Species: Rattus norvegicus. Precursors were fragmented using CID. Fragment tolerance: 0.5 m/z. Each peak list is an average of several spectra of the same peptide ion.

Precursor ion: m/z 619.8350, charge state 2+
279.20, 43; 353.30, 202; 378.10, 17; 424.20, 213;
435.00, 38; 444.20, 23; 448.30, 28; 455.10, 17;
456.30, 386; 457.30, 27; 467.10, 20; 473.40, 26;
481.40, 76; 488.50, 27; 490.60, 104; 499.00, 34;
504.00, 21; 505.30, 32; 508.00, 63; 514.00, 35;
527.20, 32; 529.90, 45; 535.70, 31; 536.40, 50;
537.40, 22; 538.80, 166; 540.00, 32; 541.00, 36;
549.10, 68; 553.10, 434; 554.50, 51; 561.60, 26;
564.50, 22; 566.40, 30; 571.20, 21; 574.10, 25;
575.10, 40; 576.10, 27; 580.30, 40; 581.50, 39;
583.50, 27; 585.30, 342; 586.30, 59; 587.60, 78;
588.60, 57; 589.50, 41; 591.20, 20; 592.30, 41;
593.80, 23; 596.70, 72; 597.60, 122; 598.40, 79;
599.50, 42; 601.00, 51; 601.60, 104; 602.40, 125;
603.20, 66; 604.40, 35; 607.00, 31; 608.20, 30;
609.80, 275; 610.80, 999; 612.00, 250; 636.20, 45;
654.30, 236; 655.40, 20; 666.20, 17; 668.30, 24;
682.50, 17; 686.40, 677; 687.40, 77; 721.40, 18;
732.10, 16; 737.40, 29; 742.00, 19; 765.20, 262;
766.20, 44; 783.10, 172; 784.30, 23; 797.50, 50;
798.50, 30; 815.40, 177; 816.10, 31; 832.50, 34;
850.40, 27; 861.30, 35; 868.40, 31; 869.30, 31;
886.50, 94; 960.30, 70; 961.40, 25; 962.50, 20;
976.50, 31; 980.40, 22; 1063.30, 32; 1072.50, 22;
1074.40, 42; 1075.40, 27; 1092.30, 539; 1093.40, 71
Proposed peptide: Q(-17.03)LQAETEPIVK [0.99]
Calculated monoisotopic mass: 1237.6554 Da | Bond coverage: 5 of 10 | Order taken from the database: Q1-Q3, P8-K11
Peak labels: 353.30 b3+, 424.20 b4+, 456.30 y4+, 457.30 y4+ 13C, 553.10 b5+, 585.30 y5+, 586.30 y5+ 13C, 610.80 p-H2O++, 654.30 b6+, 655.40 b6+ 13C, 686.40 y6+, 687.40 y6+ 13C, 765.20 b7-H2O+, 766.20 b7-H2O+ 13C, 797.50 y7-H2O+, 815.40 y7+, 886.50 y8+, 976.50 b9-NH3+